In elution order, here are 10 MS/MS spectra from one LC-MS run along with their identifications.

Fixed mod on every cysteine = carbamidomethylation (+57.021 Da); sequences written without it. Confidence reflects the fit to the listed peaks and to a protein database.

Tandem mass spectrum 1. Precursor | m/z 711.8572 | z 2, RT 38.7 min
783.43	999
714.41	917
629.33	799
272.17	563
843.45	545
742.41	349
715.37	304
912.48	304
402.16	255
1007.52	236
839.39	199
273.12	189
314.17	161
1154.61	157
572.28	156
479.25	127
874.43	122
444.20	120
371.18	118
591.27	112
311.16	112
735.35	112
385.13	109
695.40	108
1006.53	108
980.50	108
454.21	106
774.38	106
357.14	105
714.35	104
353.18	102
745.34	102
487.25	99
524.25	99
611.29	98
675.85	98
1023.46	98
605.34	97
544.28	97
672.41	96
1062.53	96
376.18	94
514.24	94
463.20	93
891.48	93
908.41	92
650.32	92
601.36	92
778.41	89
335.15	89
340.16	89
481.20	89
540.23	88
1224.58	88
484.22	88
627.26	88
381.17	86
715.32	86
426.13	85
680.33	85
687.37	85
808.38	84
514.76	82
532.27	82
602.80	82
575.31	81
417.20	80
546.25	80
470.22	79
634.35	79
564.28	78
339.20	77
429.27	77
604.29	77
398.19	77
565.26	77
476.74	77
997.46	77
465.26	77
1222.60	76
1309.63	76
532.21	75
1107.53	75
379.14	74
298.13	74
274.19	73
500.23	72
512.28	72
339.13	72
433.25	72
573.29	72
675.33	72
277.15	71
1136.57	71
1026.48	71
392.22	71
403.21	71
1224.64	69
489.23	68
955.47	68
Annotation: y2 +VR 274.19 | y4 +EE 532.27 | y5 +P 629.33 | y6 +L 742.41 | y7 +T 843.45 | y8 +Y 1006.53 | y10 +SE 1222.60 | y11 +S 1309.63 | b4 417.20 | y10-H2O++ 602.80
Best match: LSSEYTLPEEVR - 0.99
Precursor error: -2.8 ppm; Explained intensity: 17%

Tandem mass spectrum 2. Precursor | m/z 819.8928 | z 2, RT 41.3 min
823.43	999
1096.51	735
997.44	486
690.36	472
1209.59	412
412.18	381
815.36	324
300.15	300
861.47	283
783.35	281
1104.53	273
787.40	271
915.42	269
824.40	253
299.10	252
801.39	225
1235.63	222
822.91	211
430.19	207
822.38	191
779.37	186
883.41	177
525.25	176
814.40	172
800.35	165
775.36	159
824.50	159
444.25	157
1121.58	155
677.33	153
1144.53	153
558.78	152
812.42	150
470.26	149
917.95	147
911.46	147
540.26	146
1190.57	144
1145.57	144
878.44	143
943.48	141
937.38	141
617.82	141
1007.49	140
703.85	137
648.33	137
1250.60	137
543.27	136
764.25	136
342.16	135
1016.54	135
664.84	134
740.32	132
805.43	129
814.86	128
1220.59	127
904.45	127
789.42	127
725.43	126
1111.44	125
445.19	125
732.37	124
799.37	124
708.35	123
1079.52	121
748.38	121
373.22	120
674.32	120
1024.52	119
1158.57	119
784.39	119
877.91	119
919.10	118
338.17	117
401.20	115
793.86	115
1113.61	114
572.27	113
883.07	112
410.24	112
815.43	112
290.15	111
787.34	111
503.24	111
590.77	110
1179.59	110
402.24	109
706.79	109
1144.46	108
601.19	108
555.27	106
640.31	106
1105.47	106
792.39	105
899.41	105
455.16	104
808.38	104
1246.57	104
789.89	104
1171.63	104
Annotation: y6 783.35 | y8 +DV 997.44 | y9 +V 1096.51 | y10 +I 1209.59 | b4 430.19 | b5 +I 543.27 | b10 1144.53 | b3-H2O 299.10 | b4-H2O 412.18
Best match: NDSIIVDVCQGQYK - 0.90
Precursor error: -0.5 ppm; Explained intensity: 18%

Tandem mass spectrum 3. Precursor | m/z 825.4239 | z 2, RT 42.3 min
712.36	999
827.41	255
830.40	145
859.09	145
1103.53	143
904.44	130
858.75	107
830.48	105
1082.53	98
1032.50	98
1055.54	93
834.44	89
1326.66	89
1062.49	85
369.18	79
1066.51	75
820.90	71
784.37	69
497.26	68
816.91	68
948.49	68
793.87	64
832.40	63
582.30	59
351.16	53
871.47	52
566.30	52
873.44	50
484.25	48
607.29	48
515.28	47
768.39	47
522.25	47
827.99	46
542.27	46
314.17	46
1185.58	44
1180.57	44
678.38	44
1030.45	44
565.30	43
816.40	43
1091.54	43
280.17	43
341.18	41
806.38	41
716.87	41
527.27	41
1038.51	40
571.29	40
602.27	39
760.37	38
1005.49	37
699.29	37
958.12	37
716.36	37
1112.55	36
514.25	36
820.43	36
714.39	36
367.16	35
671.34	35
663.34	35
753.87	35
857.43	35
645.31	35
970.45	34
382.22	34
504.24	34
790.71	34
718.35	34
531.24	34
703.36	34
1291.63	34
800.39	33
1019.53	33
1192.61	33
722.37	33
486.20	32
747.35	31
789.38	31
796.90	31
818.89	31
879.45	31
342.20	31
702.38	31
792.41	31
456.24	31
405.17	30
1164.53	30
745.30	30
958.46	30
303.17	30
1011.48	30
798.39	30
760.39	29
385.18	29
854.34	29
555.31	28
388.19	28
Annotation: y2 +QR 303.17 | y8 871.47 | y10 +PS 1055.54 | y13 +PSS 1326.66 | y14++ +P 712.36 | y10-NH3 1038.51 | y14-H2O++ 703.36 | y15-NH3++ 760.39 | b11-H2O 1032.50 | precursor-NH3++ 816.91 | internal-PPSS 369.18
Best match: (ac)-ALPPSSPSPSSPSLQR - 0.90
Precursor error: -5.3 ppm; Explained intensity: 26%

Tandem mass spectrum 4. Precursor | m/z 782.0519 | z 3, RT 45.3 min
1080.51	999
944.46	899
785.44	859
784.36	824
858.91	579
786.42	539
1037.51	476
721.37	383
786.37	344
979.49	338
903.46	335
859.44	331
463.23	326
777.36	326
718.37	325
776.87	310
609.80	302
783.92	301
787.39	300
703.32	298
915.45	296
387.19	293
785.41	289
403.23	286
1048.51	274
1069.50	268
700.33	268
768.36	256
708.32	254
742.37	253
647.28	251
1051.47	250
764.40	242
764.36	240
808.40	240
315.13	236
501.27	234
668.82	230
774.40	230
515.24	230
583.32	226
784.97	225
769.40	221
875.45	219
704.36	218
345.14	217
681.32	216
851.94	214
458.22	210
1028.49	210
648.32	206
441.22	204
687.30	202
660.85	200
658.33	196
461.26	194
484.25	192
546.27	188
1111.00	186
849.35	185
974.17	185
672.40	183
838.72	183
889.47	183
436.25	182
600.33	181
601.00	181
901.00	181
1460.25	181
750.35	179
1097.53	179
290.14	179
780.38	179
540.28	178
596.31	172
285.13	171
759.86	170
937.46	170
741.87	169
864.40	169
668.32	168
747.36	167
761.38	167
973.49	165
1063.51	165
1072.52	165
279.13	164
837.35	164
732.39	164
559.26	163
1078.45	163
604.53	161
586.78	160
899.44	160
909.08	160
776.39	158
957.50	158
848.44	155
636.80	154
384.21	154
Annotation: y5 463.23 | y9 889.47 | y15++ 808.40 | y16++ +T 858.91 | y17++ +L 915.45 | y19++ +AG 979.49 | y21++ +SD 1080.51 | b4 387.19 | b5 +A 458.22 | b6 +G 515.24 | b10 957.50 | b11 +D 1072.52 | y14-NH3++ 750.35 | y20-NH3++ 1028.49 | y21-CH4SO++ 1048.51 | precursor-NH3+++ 776.39
Best match: ALSDAGLTVEDVHM(ox)VEVVGSGSR - 0.90
Precursor error: -1.6 ppm; Explained intensity: 19%

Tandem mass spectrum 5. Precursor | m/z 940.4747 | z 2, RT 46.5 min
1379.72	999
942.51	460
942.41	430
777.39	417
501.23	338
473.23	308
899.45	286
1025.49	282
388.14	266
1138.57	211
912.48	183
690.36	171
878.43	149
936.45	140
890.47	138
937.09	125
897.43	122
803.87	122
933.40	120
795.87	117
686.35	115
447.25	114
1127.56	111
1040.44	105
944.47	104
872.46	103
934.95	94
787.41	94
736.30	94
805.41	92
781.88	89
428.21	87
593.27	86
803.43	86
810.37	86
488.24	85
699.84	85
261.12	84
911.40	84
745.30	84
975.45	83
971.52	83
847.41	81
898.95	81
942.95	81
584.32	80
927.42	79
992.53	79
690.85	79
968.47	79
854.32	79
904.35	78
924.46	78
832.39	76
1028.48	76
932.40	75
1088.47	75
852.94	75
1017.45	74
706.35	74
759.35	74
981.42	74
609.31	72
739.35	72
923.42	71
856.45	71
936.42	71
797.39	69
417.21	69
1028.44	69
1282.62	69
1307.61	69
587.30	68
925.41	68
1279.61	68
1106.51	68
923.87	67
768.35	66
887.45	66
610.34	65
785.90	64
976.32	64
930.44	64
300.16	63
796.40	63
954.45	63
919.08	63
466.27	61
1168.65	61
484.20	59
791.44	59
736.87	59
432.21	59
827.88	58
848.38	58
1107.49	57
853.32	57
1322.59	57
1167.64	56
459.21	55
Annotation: y3 +NQR 417.21 | y7 872.46 | y8 +V 971.52 | y10 +PV 1167.64 | y10++ 584.32 | y12 +PD 1379.72 | y12++ 690.36 | b4 388.14 | b5 +I 501.23 | b8 +PDP 810.37 | y15-NH3++ 852.94 | b5-NH3 484.20 | a5 473.23 | y10 isotope 1168.65
Best match: ASNDIPDPVVDVQINQR - 0.90
Precursor error: -4.6 ppm; Explained intensity: 24%

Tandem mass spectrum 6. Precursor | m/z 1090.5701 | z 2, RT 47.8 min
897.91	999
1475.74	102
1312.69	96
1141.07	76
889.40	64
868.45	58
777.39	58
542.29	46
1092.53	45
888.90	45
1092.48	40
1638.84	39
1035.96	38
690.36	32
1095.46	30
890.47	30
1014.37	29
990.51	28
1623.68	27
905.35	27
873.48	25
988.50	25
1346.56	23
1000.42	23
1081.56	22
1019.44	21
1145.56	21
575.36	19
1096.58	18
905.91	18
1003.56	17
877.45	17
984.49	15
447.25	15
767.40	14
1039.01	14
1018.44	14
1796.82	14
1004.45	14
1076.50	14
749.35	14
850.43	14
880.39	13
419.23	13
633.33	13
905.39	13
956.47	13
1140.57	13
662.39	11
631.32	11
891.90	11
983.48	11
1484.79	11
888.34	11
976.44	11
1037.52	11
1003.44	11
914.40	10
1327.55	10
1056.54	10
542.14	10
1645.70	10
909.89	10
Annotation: y5 575.36 | y6 +S 662.39 | y8 +PN 873.48 | y9 +D 988.50 | y12 +PNL 1312.69 | y15 +PQT 1638.84 | y18++ +SQN 984.49 | b5 542.29 | b7 +PQ 767.40 | b8 +T 868.45 | b8-H2O 850.43 | precursor-H2O++ 1081.56
Best match: LVSQNPQTPNLDPNSPAFLK - 0.90
Precursor error: -0.8 ppm; Explained intensity: 15%

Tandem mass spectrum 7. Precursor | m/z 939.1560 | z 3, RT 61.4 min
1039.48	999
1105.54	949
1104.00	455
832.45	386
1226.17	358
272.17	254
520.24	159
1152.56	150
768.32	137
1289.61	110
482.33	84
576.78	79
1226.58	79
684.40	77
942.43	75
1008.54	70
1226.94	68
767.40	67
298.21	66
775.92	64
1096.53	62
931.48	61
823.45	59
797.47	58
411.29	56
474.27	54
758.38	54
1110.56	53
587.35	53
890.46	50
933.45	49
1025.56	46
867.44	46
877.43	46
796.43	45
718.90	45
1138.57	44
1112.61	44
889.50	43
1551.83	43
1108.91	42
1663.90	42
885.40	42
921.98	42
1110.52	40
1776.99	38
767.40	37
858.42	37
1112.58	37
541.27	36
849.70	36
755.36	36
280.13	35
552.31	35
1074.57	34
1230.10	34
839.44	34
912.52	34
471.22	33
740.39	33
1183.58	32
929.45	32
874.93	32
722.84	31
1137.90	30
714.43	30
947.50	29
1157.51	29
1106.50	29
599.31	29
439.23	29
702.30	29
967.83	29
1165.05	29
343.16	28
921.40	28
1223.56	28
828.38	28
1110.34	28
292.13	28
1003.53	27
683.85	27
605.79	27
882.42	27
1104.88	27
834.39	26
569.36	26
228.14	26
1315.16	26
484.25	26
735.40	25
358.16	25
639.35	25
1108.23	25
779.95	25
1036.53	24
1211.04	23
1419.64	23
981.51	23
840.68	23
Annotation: y2 +PR 272.17 | y4 +PD 484.25 | y5 +G 541.27 | y8 +ASE 828.38 | y9 +G 885.40 | y10 +G 942.43 | y11 +P 1039.48 | y11++ 520.24 | y12 +L 1152.56 | y12++ 576.78 | b3 +LAI 298.21 | b4 +L 411.29 | b5 +A 482.33 | b6 +S 569.36 | b7 +D 684.40 | b8 +I 797.47 | b10 +NN 1025.56 | b16 1663.90 | b17 +L 1776.99 | b10-NH3 1008.54 | internal-PNLN 439.23 | internal-PNLNI 552.31
Best match: LAILASDINNSPNLNILPGGASEGPDPR - 0.99
Precursor error: -1.8 ppm; Explained intensity: 33%

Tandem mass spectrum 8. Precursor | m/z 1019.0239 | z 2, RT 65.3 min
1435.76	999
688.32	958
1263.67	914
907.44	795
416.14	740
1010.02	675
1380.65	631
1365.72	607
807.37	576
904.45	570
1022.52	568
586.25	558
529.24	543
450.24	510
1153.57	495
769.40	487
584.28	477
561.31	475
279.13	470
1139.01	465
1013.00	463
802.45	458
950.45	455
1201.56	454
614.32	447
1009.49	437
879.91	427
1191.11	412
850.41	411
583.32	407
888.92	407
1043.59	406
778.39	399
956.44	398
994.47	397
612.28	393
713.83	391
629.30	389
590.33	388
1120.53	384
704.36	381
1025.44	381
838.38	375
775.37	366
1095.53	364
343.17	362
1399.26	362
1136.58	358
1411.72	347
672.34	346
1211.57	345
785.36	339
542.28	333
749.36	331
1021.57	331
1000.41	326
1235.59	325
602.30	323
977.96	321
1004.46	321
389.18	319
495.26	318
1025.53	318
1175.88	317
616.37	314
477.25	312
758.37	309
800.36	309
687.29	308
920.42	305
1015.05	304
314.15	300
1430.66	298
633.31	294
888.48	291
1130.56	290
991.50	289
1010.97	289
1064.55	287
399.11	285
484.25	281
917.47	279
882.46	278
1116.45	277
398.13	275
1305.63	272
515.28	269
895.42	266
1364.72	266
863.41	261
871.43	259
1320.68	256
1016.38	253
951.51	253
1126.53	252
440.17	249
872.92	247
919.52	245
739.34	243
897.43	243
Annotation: y4 561.31 | y7 +LGA 802.45 | y9 +QI 1043.59 | y11 +GY 1263.67 | y12 +T 1364.72 | y13 +A 1435.76 | b6 602.30 | b10 994.47 | y6-NH3 672.34 | y16-H2O++ 882.46 | b6-H2O 584.28 | precursor-H2O++ 1010.02
Best match: AALNTMATGYQILGADIWK - 0.90
Precursor error: -3.4 ppm; Explained intensity: 15%

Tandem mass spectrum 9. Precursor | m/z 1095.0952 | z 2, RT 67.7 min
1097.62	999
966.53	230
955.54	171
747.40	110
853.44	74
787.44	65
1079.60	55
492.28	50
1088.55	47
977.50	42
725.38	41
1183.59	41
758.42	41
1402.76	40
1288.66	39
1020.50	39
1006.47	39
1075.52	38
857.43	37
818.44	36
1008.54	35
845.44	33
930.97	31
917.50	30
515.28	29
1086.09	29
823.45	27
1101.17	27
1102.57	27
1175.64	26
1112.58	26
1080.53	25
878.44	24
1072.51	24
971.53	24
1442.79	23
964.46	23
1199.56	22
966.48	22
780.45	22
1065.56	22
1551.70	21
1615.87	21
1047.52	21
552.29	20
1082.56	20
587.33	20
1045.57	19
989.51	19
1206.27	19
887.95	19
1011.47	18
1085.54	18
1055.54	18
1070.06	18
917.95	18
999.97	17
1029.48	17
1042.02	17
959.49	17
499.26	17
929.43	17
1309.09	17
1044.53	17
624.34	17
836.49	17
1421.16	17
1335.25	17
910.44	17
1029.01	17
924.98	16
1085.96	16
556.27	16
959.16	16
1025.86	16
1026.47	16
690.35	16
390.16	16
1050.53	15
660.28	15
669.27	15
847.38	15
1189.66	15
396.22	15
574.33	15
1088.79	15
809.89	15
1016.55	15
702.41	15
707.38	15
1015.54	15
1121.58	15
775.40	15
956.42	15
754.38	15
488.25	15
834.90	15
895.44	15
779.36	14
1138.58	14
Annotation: y4 492.28 | y7 +PSA 747.40 | y8 +A 818.44 | y9 +V 917.50 | y14 1402.76 | y16 +NV 1615.87 | b7 787.44 | b9 +ID 1015.54 | b14 1442.79 | b10-NH3 1055.54 | precursor-H2O++ 1086.09 | b9 isotope 1016.55
Best match: FVLDVNVIDGTVVAPSAPFTK - 0.90
Precursor error: -1.0 ppm; Explained intensity: 12%

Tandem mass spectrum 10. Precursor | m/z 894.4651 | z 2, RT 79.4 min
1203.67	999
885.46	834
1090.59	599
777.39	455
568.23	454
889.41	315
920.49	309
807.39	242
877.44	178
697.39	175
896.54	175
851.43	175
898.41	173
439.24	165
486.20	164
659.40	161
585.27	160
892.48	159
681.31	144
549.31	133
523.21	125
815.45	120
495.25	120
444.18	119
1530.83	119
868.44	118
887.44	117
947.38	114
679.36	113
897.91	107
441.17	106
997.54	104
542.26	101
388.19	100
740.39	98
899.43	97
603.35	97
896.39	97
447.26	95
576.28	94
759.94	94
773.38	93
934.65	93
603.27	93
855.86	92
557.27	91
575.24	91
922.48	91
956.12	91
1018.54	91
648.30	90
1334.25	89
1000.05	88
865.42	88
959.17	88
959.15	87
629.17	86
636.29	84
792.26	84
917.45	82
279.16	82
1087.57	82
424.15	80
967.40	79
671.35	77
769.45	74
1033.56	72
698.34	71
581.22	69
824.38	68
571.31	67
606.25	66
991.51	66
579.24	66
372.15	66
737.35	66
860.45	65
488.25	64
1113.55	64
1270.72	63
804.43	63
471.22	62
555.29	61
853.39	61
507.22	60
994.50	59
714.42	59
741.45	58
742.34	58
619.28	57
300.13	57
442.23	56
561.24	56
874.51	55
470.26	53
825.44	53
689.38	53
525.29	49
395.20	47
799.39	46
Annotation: y5 549.31 | y7 +EE 807.39 | y8 +L 920.49 | y9 +I 1033.56 | y10 +G 1090.59 | y11 +L 1203.67 | y14 +NNV 1530.83 | b3 +QEN 372.15 | b4 +N 486.20 | b5 +V 585.27 | b6 +L 698.34 | b8 +GI 868.44 | b5-NH3 568.23 | b6-NH3 681.31 | b7-H2O 737.35 | b8-NH3 851.43 | a5 557.27 | precursor-H2O++ 885.46
Best match: QENNVLGILEELGFGR - 0.99
Precursor error: -3.2 ppm; Explained intensity: 38%

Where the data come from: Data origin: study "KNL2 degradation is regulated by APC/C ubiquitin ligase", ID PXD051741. Organism(s): Arabidopsis thaliana. Experimental condition: extract: IgG bead affinity purification, in-gel tryptic digest. Digest: trypsin. The instrument in this experiment was maXis.